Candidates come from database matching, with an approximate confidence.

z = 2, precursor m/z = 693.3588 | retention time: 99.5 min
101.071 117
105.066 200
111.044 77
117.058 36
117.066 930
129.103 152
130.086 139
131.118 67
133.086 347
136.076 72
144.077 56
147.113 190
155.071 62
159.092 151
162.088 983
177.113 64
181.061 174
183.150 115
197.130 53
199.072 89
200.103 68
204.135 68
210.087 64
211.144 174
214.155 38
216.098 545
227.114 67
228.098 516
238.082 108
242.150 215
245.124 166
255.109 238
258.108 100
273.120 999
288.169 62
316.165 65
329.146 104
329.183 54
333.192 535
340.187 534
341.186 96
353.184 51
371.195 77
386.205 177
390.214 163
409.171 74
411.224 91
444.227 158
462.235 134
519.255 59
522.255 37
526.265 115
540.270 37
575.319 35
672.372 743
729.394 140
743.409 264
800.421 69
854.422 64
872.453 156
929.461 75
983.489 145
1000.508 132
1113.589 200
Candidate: (+57.02)-SQLQEAPLEWK
Probability: 0.75
Competing matches: anything else (confidence 0.25)
Observed mass: 1384.703 Da
Annotation: 273.120 b2, 117.066 a1, 672.372 y5, 333.192 y2, 340.187 internal-PLE, 743.409 y6, 255.109 b2-18, 242.150 internal-QL, 1113.589 y9, 147.113 y1, 386.205 b3, 211.144 internal-PL, 245.124 a2, 444.227 y3-18, 872.453 y7, 129.103 y1-18, 159.092 imm. W, 983.489 y8-17, 130.086 y1-17, 462.235 y3, 1000.508 y8, 101.071 imm. Q, 183.150 internal-PL-28, 526.265 internal-PLEW, 329.146 internal-QEA, 258.108 internal-QE, 411.224 internal-EAPL, 371.195 internal-LQE, 316.165 y2-17, 353.184 internal-LQE-18, 214.155 internal-QL-28, 575.319 y4

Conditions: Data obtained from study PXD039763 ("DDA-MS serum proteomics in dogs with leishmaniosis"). Sample species: Canis lupus familiaris. Recorded for this sample: material: serum; extract: SCX elution 100 mM NH4HCO3. Digest: trypsin. Acquisition instrument: Q Exactive.